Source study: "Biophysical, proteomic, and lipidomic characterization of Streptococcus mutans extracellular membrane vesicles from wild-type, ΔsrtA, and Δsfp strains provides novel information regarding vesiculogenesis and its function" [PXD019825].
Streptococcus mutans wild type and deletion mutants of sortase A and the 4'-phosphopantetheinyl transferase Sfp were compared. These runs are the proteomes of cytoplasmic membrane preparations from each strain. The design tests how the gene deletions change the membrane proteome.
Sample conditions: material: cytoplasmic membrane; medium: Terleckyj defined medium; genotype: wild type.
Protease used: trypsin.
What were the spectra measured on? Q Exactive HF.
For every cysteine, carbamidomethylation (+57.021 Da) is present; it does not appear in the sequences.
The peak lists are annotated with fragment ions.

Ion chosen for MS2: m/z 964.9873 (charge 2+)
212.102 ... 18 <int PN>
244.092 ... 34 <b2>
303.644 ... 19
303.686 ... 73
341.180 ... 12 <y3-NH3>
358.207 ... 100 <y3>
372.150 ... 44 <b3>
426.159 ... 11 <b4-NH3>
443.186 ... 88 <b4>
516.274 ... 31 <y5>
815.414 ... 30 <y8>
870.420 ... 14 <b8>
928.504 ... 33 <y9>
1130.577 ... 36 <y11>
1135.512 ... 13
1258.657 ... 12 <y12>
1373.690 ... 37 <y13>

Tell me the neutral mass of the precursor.
Subtract 1.00728 from the m/z and multiply the result by 2: 1927.960 Da.

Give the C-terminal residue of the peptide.
Lysine (K).

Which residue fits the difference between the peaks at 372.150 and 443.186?
Observed 71.036, residue mass 71.037, matched to alanine (A).

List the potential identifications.
DQQAIDKAMIALDGTPNK - 0.99

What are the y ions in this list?
y3, y5, y8, y9, y11, y12 and y13.

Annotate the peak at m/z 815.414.
The signal at m/z 815.414 corresponds to y8, namely the last 8 residues (ALDGTPNK), charge 1+.

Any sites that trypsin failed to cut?
missed=1; after K7.

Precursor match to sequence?
-3.8 ppm, based on a calculated m/z of 964.9909.